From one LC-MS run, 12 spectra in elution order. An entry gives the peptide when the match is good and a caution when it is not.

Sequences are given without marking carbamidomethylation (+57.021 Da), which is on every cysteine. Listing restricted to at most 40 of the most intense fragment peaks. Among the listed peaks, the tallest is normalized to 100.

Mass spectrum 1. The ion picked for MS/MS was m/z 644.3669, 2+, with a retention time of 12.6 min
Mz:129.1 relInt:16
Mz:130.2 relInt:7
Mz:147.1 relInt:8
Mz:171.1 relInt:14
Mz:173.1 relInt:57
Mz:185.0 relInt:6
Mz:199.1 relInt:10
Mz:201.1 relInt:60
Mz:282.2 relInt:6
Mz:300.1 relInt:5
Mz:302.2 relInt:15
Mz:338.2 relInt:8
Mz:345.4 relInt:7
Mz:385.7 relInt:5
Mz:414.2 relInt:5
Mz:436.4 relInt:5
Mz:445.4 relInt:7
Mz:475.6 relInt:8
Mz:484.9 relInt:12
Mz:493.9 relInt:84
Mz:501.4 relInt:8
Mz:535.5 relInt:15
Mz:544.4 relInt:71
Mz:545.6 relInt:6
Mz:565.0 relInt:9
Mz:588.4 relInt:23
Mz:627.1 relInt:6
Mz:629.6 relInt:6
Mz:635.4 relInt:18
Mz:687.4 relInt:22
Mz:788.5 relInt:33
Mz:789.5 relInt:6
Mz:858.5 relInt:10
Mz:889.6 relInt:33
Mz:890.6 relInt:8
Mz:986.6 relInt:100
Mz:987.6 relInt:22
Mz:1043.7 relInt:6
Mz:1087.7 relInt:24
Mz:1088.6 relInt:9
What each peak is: y1 +K = 147.1, y10 = 1087.7, y10^2+ = 544.4, b2 +AE = 201.1, b3 +V = 300.1, y1-H2O = 129.1, y10-H2O^2+ = 535.5, b3-H2O = 282.2, a2 = 173.1, prec-H2O^2+ = 635.4, y10 isotope = 1088.6
Top hit: AEVAQSVNTLKK
Reliability: likely

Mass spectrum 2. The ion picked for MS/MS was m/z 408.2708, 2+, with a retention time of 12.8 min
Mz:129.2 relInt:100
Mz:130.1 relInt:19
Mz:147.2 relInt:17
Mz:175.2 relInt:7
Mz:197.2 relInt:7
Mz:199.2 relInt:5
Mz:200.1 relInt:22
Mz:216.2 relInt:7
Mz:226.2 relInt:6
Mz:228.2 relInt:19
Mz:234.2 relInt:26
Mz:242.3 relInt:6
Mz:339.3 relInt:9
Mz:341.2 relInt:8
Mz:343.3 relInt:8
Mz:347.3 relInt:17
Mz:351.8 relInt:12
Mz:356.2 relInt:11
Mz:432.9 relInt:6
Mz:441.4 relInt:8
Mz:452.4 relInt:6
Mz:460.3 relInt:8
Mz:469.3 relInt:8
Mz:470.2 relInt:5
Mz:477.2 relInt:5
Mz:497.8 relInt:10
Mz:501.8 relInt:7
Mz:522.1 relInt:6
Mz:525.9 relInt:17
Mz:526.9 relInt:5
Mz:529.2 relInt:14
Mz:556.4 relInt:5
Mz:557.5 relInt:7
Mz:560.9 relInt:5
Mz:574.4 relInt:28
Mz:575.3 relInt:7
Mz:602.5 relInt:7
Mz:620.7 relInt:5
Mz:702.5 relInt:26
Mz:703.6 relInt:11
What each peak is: y1 +K = 147.2, y2 +S = 234.2, y3 +I = 347.3, y4 +I = 460.3, y5 +N = 574.4, y6 +K = 702.5, y6^2+ = 351.8, b2 +IK = 242.3, b3 +N = 356.2, b4 +I = 469.3, y1-H2O = 129.2, y2-H2O = 216.2, y5-H2O = 556.4, y5-NH3 = 557.5, b3-NH3 = 339.3, b4-NH3 = 452.4, a4 = 441.4, y5 isotope = 575.3, y6 isotope = 703.6
Top hit: IKNIISK
Reliability: near certain
Matched intensity: 62%; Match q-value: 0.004

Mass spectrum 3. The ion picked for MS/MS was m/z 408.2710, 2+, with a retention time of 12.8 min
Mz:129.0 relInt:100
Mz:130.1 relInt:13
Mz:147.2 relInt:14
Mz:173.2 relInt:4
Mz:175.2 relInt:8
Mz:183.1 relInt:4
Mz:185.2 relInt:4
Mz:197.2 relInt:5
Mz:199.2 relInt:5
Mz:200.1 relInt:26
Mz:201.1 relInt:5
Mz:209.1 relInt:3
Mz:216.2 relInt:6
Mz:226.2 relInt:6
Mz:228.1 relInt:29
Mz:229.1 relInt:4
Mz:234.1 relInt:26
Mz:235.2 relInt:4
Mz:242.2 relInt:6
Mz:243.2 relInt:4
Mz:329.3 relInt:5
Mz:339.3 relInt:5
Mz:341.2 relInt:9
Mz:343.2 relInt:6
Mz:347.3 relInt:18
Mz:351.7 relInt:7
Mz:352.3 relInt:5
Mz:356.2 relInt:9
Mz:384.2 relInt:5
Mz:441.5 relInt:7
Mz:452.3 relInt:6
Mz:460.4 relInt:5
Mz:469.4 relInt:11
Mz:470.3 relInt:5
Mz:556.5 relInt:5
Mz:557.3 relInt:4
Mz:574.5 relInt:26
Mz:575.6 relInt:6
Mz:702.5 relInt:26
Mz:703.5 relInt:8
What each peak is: y1 +K = 147.2, y2 +S = 234.1, y3 +I = 347.3, y4 +I = 460.4, y5 +N = 574.5, y6 +K = 702.5, b2 +IK = 242.2, b3 +N = 356.2, b4 +I = 469.4, y1-H2O = 129.0, y2-H2O = 216.2, y3-H2O = 329.3, y5-H2O = 556.5, b3-NH3 = 339.3, b4-NH3 = 452.3, b4 isotope = 470.3, y5 isotope = 575.6, y6 isotope = 703.5
Top hit: IKNIISK
Reliability: near certain
Matched intensity: 63%; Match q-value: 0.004

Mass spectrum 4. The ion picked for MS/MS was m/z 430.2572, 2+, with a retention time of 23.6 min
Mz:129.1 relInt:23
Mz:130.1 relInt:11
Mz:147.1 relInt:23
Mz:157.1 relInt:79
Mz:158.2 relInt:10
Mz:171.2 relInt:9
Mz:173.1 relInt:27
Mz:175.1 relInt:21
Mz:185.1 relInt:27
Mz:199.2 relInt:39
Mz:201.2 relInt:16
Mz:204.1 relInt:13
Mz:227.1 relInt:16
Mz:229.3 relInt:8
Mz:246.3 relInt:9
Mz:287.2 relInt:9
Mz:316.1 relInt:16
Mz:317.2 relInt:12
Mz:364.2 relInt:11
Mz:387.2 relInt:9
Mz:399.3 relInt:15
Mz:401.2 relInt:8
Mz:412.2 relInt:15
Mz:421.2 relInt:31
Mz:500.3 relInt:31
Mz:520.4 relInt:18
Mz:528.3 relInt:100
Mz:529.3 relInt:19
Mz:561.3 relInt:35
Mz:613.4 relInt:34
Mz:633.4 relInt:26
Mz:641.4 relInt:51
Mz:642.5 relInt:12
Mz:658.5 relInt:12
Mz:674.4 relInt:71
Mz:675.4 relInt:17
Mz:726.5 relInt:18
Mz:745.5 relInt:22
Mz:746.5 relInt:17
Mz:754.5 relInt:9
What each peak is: y1 +K = 147.1, y2 +G = 204.1, y3 +C = 364.2, y4 +G = 421.2, y5 +V = 520.4, y6 +L = 633.4, y7 +L = 746.5, b2 +IL = 227.1, y1-H2O = 129.1, a2 = 199.2
Top hit: ILLVGCGK
Reliability: near certain
Matched intensity: 23%; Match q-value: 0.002

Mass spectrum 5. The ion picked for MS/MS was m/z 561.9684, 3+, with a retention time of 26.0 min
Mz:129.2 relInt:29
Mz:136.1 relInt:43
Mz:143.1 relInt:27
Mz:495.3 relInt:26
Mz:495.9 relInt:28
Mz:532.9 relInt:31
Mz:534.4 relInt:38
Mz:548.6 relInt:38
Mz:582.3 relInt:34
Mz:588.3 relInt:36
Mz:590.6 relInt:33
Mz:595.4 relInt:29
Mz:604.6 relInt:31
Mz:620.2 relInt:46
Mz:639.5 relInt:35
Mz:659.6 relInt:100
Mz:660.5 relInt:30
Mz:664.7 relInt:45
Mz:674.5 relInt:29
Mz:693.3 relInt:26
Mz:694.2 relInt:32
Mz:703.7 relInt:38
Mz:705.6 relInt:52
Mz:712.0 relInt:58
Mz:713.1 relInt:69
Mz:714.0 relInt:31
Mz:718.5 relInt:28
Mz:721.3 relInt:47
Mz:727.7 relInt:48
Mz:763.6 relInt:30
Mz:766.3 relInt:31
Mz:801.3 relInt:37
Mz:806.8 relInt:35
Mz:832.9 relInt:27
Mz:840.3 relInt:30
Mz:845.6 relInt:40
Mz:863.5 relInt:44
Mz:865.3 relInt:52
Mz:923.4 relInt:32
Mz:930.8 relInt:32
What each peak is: no ion series assigned
Top hit: not identified

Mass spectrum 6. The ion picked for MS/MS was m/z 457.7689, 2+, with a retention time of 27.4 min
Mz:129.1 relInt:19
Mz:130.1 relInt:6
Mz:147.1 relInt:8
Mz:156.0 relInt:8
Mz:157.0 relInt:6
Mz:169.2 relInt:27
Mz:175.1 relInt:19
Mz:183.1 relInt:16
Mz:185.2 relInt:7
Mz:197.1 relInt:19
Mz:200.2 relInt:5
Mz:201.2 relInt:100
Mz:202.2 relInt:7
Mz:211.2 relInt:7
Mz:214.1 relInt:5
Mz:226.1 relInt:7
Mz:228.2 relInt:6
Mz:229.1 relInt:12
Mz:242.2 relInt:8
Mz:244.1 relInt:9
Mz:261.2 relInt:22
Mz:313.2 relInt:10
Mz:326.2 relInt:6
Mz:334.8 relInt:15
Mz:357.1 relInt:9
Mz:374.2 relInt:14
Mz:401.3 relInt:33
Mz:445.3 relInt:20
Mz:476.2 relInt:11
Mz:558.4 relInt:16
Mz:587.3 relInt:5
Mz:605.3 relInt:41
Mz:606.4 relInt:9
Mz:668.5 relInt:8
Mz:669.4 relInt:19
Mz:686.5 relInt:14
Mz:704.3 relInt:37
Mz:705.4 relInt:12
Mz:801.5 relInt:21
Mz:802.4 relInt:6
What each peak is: y1 +K = 147.1, y2 +N = 261.2, y3 +L = 374.2, y4 +A = 445.3, y5 +L = 558.4, y6 +Q = 686.5, b2 +DI = 229.1, b3 +Q = 357.1, y1-H2O = 129.1, y2-NH3 = 244.1, y6-H2O = 668.5, y6-NH3 = 669.4, b2-H2O = 211.2, a2 = 201.2
Top hit: DIQLALNK
Reliability: very likely
Matched intensity: 44%; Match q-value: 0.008

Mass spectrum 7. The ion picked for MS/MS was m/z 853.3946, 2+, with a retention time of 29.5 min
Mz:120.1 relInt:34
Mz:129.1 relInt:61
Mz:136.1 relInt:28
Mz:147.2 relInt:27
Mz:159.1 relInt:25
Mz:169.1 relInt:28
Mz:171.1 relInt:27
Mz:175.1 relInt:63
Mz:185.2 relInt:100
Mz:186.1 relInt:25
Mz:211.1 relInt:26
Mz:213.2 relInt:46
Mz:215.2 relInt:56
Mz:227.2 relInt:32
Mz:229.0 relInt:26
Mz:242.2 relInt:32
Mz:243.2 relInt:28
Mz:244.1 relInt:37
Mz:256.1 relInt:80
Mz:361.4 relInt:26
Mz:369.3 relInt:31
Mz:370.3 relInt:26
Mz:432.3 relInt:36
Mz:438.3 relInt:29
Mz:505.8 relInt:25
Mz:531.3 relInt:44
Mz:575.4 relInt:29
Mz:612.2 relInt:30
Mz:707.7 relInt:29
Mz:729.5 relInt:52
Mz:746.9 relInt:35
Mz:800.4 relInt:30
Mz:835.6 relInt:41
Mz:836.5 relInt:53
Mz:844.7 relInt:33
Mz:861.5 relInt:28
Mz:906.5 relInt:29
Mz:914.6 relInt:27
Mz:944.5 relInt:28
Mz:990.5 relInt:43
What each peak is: no ion series assigned
Top hit: no confident match

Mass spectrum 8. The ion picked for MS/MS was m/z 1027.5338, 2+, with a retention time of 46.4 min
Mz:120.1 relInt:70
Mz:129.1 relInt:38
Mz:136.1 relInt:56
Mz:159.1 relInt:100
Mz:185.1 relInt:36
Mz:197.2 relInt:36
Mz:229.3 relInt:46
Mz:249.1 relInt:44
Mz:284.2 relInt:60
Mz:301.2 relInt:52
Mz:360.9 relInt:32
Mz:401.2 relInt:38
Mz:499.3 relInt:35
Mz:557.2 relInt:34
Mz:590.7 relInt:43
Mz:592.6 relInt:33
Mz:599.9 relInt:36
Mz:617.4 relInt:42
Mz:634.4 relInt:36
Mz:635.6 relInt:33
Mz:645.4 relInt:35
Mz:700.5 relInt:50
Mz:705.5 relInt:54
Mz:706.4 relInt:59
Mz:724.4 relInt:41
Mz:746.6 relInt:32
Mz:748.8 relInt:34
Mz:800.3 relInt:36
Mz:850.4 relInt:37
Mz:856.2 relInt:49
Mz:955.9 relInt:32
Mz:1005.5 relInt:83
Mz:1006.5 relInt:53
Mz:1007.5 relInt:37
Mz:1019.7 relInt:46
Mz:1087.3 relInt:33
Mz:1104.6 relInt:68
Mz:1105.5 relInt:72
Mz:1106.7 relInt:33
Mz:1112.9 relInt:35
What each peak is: no ion series assigned
Top hit: not identified

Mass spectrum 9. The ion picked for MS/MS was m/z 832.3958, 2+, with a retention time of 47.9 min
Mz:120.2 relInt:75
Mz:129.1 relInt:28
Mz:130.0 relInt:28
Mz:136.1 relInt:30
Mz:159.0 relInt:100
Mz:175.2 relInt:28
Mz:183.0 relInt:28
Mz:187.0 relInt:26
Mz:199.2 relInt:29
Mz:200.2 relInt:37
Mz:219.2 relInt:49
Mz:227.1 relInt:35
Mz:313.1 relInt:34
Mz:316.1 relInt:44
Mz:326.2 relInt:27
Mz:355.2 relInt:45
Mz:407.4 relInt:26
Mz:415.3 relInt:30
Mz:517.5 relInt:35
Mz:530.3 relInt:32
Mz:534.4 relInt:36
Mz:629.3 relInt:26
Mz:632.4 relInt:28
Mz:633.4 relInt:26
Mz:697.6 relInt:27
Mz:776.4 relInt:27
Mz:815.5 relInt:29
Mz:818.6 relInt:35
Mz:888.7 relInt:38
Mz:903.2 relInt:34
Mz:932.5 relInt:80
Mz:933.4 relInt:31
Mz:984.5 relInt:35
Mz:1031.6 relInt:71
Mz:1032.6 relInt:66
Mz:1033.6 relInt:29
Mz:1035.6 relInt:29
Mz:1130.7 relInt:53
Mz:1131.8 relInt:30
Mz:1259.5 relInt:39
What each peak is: no ion series assigned
Top hit: no confident match

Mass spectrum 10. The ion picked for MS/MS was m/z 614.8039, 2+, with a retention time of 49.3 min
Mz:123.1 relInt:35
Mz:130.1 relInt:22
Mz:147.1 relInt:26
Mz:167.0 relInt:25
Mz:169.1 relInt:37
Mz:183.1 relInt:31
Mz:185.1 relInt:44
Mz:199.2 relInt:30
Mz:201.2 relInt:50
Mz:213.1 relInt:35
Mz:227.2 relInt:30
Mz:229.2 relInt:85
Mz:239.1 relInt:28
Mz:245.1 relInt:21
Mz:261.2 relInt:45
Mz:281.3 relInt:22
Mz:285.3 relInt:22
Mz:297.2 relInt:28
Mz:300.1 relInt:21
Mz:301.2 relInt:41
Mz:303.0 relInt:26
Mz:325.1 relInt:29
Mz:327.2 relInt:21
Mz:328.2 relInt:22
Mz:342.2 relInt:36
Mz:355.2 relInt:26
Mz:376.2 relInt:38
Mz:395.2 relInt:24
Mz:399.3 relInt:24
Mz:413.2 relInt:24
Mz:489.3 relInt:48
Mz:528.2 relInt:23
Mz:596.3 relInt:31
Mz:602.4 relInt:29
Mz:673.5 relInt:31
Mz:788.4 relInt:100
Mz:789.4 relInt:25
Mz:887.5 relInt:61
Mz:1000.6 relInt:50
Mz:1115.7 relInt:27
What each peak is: no ion series assigned
Top hit: none found

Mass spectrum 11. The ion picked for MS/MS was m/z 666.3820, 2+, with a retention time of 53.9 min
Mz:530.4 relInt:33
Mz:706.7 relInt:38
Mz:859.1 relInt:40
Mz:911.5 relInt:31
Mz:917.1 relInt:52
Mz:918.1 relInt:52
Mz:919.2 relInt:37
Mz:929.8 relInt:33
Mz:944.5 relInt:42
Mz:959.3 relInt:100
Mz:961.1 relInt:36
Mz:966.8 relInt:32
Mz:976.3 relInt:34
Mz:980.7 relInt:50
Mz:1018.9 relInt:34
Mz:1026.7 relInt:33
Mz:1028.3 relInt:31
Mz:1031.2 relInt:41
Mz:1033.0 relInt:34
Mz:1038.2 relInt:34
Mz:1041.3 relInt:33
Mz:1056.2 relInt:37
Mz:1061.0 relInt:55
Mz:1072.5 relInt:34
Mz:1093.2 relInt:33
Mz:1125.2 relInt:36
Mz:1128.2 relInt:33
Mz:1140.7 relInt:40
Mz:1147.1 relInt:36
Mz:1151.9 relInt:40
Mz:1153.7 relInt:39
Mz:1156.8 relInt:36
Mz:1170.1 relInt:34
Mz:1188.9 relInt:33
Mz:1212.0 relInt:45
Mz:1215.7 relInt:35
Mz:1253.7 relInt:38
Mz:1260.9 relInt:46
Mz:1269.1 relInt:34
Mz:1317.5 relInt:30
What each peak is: no ion series assigned
Top hit: unknown

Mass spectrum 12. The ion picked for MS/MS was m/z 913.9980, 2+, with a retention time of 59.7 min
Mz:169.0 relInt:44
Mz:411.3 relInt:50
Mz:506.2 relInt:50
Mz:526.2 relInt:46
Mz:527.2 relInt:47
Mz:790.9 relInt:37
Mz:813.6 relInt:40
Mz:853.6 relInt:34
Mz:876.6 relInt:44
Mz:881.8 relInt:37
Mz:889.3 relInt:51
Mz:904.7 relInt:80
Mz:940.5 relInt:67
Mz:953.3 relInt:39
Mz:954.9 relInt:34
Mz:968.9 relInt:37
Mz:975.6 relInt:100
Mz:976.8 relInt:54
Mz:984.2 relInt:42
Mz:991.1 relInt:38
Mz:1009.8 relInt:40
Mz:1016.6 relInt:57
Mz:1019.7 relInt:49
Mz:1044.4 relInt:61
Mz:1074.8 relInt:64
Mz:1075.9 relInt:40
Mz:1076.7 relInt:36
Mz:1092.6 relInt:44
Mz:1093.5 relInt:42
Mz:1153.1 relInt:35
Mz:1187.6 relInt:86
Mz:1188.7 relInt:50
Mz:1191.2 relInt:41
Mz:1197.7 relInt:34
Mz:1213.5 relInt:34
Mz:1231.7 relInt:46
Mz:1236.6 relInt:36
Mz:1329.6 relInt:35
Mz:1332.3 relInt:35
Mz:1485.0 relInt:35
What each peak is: no ion series assigned
Top hit: none found

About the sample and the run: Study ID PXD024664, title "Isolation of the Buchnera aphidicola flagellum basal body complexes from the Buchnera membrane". The sample was obtained from Buchnera aphidicola str. APS (Acyrthosiphon pisum). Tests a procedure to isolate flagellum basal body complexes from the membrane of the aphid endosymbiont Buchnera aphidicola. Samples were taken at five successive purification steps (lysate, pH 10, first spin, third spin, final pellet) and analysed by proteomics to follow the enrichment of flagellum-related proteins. Sample conditions: strain: APS (symbiont of Acyrthosiphon pisum); material: Buchnera cells isolated from pea aphids; host: Acyrthosiphon pisum line LSR1, 4th instar. Protease for the digest: trypsin. Recorded on Orbitrap Fusion. The fragment scans are low resolution (about ±0.5 m/z).